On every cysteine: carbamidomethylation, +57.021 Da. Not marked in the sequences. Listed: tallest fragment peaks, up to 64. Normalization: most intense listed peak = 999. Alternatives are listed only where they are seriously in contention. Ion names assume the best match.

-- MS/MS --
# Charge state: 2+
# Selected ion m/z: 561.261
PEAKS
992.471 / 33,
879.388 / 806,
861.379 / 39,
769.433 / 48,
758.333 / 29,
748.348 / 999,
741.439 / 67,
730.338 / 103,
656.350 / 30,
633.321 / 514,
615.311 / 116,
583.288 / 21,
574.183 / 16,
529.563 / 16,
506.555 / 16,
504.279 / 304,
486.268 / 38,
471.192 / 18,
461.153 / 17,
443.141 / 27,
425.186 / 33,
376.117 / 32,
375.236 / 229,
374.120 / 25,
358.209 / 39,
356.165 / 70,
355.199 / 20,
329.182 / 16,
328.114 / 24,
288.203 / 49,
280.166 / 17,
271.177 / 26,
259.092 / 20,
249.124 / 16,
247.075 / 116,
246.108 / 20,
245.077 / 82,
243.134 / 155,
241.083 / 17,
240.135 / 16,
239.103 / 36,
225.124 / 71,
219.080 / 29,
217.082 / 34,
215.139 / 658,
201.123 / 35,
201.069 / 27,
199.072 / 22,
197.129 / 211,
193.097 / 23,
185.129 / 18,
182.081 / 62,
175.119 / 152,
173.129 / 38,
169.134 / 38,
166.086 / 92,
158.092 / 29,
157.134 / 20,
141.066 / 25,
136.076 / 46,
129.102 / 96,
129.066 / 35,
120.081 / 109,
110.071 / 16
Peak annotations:
175.119 y(1)+
288.203 y(2)+
375.236 y(3)+
504.279 y(4)+
633.321 y(5)+
748.348 y(6)+
879.388 y(7)+
992.471 y(8)+
243.134 b(2)+
158.092 y(1)-NH3+
271.177 y(2)-NH3+
358.209 y(3)-NH3+
486.268 y(4)-H2O+
615.311 y(5)-H2O+
730.338 y(6)-H2O+
861.379 y(7)-H2O+
225.124 b(2)-H2O+
356.165 b(3)-H2O+
471.192 b(4)-H2O+
215.139 a(2)+
173.129 int(SI-CO)
199.072 int(ES-H2O)
201.123 int(SI)
217.082 int(ES)
219.080 int(MD-CO)
241.083 int(EE-H2O)
245.077 int(DE)
247.075 int(MD)
259.092 int(EE)
374.120 int(DEE)
376.117 int(MDE)
461.153 int(DEES)
Likeliest peptide: ELMDEESIR
P(correct): 99%
Modifications: none
Elemental formula: C45H76N12O19S
Monoisotopic mass: 1120.5070 Da
Matched intensity: 79%
Protein: NADH dehydrogenase [ubiquinone] 1 alpha subcomplex subunit 9, mitochondrial (nduf-9, Q9N3H3)
Protein's organism: Caenorhabditis elegans
Specificity: one end was not made by the enzyme
Residues the ladder does not order: none

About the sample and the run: Origin (species): Caenorhabditis elegans. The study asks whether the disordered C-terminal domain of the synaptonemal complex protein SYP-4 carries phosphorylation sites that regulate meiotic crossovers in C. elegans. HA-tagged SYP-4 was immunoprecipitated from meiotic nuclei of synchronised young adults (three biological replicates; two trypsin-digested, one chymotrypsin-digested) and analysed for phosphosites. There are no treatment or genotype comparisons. Digest: chymotrypsin.